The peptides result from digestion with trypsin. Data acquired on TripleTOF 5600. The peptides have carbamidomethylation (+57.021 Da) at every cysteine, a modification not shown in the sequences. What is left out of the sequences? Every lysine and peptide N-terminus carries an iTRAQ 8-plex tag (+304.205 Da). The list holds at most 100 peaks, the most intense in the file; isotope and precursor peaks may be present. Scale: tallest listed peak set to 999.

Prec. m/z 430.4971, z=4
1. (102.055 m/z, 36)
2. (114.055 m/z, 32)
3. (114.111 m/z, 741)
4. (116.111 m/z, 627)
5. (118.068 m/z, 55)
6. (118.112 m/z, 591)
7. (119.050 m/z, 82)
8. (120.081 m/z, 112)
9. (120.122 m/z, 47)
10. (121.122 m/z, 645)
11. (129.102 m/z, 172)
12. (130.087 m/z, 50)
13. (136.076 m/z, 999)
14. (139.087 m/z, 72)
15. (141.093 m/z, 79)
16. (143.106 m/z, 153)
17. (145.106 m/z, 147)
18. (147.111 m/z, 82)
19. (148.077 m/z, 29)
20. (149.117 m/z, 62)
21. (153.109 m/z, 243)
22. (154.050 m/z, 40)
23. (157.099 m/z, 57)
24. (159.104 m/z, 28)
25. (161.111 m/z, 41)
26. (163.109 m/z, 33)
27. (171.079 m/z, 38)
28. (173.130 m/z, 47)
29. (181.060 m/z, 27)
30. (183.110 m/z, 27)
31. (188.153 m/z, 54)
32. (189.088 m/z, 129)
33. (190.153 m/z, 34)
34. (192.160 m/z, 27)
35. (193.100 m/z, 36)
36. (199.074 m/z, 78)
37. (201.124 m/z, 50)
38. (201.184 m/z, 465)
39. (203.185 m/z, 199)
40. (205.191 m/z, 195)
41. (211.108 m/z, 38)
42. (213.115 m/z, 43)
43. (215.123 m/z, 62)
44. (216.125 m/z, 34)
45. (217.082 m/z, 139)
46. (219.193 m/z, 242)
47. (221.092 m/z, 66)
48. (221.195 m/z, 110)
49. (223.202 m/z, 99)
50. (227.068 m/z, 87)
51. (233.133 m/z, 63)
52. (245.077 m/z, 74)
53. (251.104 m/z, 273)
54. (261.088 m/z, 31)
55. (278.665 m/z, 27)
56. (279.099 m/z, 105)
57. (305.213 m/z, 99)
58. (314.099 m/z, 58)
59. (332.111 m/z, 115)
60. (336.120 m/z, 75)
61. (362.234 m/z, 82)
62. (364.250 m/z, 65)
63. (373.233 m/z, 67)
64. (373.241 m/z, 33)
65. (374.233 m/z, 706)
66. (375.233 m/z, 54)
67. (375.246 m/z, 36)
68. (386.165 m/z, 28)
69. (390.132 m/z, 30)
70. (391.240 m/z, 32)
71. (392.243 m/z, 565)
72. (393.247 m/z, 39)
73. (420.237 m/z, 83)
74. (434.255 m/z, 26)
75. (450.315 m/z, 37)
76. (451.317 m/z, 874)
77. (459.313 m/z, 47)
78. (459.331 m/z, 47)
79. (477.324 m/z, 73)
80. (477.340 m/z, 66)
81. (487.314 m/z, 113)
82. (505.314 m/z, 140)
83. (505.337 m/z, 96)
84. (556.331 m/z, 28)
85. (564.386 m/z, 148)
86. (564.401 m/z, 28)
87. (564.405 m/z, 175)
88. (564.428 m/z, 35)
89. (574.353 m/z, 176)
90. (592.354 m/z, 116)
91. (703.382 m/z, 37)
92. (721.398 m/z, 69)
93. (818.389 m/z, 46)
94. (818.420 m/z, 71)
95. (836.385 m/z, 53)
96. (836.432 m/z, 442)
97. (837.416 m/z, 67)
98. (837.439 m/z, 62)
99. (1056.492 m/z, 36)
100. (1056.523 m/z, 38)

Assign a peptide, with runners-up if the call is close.
SLSEDYGVLK
Match probability: 99%

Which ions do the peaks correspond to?
Imm-E	102.055
reporter	114.111
reporter	116.111
reporter	118.112
reporter	120.122
reporter	121.122
Imm-Y	136.076
whole tag	305.213
int(SED-H2O)	314.099
int(SED)	332.111
int(DYG)	336.120
a1	364.250
b1	392.243
b1 isotope	393.247
y1	451.317
a2	477.340
b2-H2O	487.314
b2	505.337
y2	564.401
b3-H2O	574.353
b3	592.354
b4-H2O	703.382
b4	721.398
b5-H2O	818.420
b5	836.432
b5 isotope	837.439
b7	1056.523

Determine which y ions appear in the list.
y1 and y2.

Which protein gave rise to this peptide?
Peroxiredoxin-2 (PRDX2, A0ABI8ARQ5), residues 110 to 119.